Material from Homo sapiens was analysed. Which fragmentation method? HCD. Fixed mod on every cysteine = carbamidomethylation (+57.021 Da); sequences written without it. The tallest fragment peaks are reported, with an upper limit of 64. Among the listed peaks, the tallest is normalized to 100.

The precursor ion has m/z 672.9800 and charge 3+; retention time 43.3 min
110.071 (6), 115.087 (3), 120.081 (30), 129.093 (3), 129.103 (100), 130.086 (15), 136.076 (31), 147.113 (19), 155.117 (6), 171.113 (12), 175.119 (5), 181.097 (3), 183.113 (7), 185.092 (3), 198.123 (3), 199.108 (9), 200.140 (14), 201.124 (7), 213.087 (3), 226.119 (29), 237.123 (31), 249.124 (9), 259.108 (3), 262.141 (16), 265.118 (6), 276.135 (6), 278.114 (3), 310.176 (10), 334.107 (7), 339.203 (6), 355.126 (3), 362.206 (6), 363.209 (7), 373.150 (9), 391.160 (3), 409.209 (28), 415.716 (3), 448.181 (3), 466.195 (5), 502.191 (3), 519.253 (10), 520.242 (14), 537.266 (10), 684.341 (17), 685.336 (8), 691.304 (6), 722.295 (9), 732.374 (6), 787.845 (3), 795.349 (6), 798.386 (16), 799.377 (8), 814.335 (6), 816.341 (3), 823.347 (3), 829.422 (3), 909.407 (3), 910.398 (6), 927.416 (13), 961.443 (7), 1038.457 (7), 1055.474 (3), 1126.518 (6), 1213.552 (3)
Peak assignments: 147.113 = y1 +K, 262.141 = y2 +D, 409.209 = y3 +F, 537.266 = y4 +Q, 684.341 = y5 +F, 798.386 = y6 +N, 927.416 = y7 +E, 1055.474 = y8 +Q, 1126.518 = y9 +A, 1213.552 = y10 +S, 265.118 = b2 +TY, 466.195 = b4 +NS, 691.304 = b6 +PQ, 129.103 = y1-H2O, 130.086 = y1-NH3, 519.253 = y4-H2O, 520.242 = y4-NH3, 909.407 = y7-H2O, 910.398 = y7-NH3, 1038.457 = y8-NH3, 448.181 = b4-H2O, 237.123 = a2, 183.113 = int. LS-H2O, 185.092 = int. SP, 198.123 = int. PQ-CO, 201.124 = int. LS, 226.119 = int. PQ, 276.135 = int. FQ, 278.114 = int. YN, 339.203 = int. PQL, 373.150 = int. ENF-H2O, 391.160 = int. ENF, 120.081 = immonium F, 136.076 = immonium Y
Sequences that fit:
1. TYNSPQLSAQENFQFDK [confident, 99%]
Modified residues: none | Formula: C89H129N23O31 | Precursor error: -2.1 ppm | Intensity explained: 73% | Source protein: MTOR-associated protein MEAK7 (MEAK7, Q6P9B6) | Location: 389-405 | Organism: Homo sapiens